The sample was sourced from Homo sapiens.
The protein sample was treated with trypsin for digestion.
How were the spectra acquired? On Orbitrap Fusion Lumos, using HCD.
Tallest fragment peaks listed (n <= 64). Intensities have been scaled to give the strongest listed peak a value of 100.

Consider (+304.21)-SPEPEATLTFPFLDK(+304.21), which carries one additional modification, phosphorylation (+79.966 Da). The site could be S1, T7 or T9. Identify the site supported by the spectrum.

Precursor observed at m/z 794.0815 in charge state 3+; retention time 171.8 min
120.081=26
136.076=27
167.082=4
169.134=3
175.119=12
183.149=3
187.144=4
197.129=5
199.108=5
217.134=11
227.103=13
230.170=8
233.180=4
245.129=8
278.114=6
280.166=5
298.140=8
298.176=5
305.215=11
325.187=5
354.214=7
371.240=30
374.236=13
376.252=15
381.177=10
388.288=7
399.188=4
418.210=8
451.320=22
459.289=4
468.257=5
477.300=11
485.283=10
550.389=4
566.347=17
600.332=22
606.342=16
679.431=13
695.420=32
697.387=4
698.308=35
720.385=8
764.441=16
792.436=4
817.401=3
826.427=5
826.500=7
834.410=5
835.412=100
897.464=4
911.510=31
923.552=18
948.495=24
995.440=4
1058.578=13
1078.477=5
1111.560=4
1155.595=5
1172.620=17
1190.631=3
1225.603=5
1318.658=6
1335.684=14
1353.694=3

site: S1 | peptide: (+304.21)-S(+79.97)PEPEATLTFPFLDK(+304.21). The fragment evidence, b3+ at 698.308 and b6+ at 995.440, agrees with S1 but not with T7. Supporting ion data: b3+ at 698.308 and b6+ at 995.440. Fit: S1, not T9.

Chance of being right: 0.99
Ion assignments: 698.308: b3+; 120.081: imm F; 451.320: y1+; 600.332: b3-H3PO4+; 923.552: y5+; 566.347: y2+; 679.431: y3+; 305.215: cleaved tag; 298.140: internal PEA; 826.500: y4+; 826.427: b5-H3PO4+; 1078.477: b7-H2O+; 897.464: b6-H3PO4+; 399.188: internal PEAT; 697.387: b4-H3PO4+; 995.440: b6+